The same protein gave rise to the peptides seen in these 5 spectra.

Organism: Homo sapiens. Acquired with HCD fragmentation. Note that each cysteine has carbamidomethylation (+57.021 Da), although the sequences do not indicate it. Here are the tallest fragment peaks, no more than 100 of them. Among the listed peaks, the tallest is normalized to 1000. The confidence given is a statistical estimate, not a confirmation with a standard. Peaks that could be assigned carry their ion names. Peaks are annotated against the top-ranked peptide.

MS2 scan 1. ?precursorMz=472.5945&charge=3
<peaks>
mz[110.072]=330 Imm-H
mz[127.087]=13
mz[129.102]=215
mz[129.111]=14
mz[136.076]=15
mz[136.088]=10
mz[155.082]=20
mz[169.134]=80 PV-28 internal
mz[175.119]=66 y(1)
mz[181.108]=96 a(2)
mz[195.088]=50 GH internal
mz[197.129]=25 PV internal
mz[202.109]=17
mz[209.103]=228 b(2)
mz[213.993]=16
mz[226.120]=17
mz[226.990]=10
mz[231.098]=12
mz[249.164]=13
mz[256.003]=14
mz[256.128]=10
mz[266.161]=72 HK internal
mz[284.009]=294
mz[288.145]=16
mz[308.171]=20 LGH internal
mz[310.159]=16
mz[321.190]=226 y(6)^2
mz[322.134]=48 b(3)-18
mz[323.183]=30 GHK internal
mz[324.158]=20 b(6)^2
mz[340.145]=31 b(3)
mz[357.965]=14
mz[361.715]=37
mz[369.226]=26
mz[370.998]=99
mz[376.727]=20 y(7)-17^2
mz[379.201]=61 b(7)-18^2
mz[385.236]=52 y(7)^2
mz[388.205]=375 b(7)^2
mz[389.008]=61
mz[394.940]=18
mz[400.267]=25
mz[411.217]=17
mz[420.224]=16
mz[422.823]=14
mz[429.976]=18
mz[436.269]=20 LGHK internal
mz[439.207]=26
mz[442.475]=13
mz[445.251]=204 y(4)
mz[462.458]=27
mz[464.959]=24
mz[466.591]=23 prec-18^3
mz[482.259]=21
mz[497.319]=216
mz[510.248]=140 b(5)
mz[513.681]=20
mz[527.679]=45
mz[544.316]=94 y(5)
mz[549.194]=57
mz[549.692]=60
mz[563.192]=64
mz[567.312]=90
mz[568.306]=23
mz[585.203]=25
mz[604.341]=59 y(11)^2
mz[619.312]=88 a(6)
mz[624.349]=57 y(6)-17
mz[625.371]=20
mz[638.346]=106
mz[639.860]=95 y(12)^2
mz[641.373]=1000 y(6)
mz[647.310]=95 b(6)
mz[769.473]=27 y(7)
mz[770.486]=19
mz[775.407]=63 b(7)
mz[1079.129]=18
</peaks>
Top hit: HAMLGHKPVGVNR
Certainty: 0.99

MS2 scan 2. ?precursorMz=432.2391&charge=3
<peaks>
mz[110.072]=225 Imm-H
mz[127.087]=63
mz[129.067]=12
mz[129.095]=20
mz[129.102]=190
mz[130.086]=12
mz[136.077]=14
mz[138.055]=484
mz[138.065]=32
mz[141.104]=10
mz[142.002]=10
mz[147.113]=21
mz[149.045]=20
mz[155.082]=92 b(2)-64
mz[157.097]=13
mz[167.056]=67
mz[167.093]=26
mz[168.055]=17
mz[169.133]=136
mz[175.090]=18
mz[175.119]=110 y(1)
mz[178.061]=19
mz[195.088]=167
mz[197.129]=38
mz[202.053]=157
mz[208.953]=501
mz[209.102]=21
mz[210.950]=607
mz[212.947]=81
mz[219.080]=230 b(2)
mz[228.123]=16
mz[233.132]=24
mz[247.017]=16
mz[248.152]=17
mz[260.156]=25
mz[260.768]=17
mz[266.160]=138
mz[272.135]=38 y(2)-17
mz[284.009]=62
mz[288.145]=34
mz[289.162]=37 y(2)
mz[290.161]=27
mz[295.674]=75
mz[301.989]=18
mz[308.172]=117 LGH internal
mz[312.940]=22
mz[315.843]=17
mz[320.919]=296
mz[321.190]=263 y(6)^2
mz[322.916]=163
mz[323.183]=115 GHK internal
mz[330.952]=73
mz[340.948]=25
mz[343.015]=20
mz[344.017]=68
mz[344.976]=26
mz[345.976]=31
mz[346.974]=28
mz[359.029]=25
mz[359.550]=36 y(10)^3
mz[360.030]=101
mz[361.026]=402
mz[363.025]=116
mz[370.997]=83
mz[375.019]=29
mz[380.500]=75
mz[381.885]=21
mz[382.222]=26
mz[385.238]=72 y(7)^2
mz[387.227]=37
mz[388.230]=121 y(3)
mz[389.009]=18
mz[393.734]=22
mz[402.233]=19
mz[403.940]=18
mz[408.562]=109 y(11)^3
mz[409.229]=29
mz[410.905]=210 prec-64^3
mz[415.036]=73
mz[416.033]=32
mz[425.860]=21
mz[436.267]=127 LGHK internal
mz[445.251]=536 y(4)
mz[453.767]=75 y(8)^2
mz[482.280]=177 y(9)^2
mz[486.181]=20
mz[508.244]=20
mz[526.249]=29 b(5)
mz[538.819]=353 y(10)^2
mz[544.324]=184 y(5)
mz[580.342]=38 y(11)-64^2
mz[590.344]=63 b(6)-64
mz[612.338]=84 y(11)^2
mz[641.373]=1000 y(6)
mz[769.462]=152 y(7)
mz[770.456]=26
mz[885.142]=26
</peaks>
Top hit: AM[Oxidation]LGHKPVGVNR
Certainty: 0.99

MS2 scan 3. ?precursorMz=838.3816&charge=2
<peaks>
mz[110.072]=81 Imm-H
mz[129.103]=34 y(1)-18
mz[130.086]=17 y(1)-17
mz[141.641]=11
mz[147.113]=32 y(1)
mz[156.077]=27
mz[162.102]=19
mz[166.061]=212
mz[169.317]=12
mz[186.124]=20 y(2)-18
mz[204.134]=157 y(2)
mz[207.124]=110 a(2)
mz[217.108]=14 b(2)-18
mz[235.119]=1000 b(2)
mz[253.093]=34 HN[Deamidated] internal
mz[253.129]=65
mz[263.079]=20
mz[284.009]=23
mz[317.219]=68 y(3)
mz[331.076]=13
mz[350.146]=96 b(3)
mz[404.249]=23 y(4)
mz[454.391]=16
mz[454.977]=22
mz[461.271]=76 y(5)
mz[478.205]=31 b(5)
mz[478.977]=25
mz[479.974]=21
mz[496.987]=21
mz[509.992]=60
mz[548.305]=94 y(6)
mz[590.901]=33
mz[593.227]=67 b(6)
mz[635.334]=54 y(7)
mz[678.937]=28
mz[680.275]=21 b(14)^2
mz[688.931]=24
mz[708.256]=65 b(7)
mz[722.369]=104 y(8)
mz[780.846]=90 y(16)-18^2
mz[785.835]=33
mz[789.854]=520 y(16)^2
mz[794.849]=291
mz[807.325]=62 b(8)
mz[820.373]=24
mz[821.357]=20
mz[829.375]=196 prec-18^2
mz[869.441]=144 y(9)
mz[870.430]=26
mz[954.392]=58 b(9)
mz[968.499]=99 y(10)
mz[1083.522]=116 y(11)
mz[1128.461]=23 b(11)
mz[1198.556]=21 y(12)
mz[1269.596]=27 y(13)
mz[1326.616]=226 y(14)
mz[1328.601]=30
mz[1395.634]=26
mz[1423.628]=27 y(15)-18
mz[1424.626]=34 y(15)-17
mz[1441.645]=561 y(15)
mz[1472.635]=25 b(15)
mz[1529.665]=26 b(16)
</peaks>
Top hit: PHN[Deamidated]GADDVFSSSGSLGK
Certainty: 0.99

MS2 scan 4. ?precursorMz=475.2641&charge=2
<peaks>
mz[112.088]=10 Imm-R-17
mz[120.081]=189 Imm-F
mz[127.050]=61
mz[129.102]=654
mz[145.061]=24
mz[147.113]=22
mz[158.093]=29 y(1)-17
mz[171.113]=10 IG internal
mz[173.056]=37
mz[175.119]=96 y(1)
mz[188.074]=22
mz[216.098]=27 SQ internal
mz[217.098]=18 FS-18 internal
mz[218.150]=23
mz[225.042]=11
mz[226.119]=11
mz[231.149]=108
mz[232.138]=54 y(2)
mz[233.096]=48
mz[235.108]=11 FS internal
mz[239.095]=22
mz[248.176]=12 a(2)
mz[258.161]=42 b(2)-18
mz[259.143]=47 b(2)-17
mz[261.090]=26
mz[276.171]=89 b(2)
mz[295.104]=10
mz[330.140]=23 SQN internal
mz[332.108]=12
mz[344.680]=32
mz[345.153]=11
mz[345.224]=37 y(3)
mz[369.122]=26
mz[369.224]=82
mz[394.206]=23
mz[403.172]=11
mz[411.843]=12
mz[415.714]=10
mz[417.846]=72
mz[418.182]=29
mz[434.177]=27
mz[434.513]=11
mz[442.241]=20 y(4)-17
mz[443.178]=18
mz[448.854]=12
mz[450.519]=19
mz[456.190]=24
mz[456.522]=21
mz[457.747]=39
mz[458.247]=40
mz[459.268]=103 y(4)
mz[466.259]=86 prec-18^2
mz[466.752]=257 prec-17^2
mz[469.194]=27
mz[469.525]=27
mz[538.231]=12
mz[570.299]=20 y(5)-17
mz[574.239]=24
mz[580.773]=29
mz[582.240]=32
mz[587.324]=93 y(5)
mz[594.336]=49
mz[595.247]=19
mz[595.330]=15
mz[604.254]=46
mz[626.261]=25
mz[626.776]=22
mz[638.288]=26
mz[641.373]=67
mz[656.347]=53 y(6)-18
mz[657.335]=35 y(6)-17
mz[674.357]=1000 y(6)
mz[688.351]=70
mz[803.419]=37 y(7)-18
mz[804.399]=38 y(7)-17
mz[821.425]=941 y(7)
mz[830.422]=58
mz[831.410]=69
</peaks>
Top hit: KFSQNIGR
Certainty: 0.99

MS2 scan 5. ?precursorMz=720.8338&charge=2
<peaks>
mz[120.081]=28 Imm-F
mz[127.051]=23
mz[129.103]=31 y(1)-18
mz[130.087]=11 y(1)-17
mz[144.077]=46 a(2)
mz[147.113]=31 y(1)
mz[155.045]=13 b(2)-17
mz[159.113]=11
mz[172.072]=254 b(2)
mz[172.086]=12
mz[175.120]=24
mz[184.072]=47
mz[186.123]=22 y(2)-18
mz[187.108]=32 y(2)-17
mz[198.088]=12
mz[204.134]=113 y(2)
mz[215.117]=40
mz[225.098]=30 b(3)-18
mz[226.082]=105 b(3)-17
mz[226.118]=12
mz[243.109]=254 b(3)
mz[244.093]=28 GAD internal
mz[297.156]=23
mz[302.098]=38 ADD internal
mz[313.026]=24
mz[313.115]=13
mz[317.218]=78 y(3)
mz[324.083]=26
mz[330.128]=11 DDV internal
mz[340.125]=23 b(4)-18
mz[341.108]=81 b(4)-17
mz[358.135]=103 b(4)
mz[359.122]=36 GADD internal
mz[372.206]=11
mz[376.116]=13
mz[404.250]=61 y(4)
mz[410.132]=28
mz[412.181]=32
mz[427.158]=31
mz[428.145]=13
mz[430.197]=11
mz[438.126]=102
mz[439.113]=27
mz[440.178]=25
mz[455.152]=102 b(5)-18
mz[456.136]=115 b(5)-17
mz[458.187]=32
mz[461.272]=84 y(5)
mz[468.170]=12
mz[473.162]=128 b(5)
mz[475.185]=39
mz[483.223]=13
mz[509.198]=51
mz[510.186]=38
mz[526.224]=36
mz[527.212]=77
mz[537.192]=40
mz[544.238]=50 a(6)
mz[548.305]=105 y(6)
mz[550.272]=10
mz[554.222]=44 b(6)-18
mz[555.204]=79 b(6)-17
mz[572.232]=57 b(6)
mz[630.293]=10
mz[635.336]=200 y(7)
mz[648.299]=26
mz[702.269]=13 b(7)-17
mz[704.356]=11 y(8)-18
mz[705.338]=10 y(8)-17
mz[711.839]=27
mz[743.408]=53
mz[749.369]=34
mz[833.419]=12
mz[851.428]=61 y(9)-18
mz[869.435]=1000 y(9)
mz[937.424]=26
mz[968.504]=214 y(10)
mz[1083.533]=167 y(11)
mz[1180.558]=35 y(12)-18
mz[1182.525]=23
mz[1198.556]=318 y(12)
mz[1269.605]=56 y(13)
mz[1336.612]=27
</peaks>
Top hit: NGADDVFSSSGSLGK
Certainty: 0.99

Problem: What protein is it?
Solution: MRG/MORF4L-binding protein (MRGBP, Q9NV56).

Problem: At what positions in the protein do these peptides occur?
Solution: HAMLGHKPVGVNR (41-53), AMLGHKPVGVNR (42-53), KFSQNIGR (63-70), PHNGADDVFSSSGSLGK (136-152), NGADDVFSSSGSLGK (138-152).

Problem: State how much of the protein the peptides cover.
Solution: 19% (38 of 204 residues).